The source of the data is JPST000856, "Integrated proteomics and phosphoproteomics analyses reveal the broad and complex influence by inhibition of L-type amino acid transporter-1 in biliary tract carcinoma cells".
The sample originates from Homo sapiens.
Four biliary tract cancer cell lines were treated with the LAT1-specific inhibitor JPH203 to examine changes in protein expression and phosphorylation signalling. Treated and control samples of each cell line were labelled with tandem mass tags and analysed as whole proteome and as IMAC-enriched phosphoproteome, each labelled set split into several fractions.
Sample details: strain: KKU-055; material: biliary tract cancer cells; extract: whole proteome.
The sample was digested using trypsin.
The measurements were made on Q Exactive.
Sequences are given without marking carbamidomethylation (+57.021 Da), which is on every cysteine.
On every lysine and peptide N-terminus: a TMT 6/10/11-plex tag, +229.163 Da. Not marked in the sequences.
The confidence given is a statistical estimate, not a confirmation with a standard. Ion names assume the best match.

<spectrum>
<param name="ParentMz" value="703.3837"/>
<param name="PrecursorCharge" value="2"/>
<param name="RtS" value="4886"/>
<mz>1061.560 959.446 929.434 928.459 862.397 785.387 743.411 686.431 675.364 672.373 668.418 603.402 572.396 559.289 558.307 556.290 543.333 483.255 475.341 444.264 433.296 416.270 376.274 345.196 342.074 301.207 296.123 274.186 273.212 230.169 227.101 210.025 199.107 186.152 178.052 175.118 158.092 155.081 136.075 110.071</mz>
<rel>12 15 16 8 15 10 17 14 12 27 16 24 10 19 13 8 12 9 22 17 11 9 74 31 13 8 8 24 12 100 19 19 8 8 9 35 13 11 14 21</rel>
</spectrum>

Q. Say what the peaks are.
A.
175.118	y1 +R
274.186	y2 +V
1061.560	y9
345.196	b1 +D
444.264	b2 +V
543.333	b3 +V
672.373	b4 +Q[+0.9840]
743.411	b5 +A
158.092	y1-NH3
483.255	y4-NH3
416.270	a2
136.075	imm(Y)
230.169	whole tag

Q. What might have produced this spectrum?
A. DVVQ[+0.9840]AYPEVR
Confidence: fairly high

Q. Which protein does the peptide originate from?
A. ATP-dependent RNA helicase A (DHX9, Q08211), residues 529 to 538.

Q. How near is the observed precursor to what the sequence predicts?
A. Theory gives m/z 703.3799; the error is then +5.4 ppm.

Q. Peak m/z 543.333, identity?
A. The ion at m/z 543.333 is b3, corresponding to the first 3 residues (DVV), charge 1+.

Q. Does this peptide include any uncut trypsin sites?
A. It has none.